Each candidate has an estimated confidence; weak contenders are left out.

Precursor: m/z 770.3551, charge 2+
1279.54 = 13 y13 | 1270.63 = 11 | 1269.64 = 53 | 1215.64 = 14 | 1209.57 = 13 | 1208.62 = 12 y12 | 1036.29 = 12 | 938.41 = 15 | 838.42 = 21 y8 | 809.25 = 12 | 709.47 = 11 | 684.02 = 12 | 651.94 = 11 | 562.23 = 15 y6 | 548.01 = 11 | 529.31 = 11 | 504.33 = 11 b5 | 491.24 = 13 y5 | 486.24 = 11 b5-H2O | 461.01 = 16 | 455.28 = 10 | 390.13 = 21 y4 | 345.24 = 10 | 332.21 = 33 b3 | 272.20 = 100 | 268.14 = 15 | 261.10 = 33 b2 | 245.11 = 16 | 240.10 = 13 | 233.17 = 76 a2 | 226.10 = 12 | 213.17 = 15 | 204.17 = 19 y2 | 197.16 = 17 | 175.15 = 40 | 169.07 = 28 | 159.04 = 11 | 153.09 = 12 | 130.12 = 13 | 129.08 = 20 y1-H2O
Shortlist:
1. M(ox)LAGDVVEM(ox)ATGEGK [very strong, 99%]
PTMs: oxidation on M1 and oxidation on M9
Formula: C62H106N16O25S2
Matched intensity: 37%
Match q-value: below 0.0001
Source protein: Protein translocase subunit SecA 2 (secA2, A0QYG9)
Protein positions: 101-115
Residues whose order the peaks leave open: M1-L2, G4-D5, E8-M9, G12-E13, G14-K15

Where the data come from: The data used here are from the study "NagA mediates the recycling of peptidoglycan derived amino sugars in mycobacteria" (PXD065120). Sample organism: Mycolicibacterium smegmatis. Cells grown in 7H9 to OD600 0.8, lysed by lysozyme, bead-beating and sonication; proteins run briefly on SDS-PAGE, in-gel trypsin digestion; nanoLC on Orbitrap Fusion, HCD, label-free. Conditions of this sample: material: whole cells; medium: Middlebrook 7H9; time: mid-exponential phase (OD600 0.8); genotype: nagA deletion mutant. Digestion enzyme: trypsin. These spectra were measured on Orbitrap Fusion. Fragments were measured at unit resolution, so match them within 0.5 m/z.